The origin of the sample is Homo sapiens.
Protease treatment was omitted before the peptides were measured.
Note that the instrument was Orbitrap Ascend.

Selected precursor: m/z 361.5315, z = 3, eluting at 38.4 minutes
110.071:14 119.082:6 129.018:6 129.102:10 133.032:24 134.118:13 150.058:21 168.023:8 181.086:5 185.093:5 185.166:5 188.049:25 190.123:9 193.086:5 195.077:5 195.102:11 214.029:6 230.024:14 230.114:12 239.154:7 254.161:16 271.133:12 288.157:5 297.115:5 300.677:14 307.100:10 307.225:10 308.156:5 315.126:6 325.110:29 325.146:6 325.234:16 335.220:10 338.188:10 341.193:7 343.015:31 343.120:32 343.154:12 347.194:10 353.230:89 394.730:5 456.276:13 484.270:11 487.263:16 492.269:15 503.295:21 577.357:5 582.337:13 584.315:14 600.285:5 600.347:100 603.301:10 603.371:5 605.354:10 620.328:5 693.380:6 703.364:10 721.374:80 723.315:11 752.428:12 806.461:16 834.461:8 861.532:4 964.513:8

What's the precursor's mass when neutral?
In daltons, 1081.573, from (m/z − 1.00728) × 3.

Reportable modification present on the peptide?
The answer is no.

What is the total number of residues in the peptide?
A total of 9 residues.

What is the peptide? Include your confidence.
TQTPRHLVM
Confidence: very high, 99%

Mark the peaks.
110.07 is immonium H | 150.06 is y1 | 230.11 is b2 | 584.32 is b5 | 693.38 is a6 | 703.36 is b6-H2O | 721.37 is b6 | 752.43 is y6 | 806.46 is a7 | 834.46 is b7 | 964.51 is y8-NH3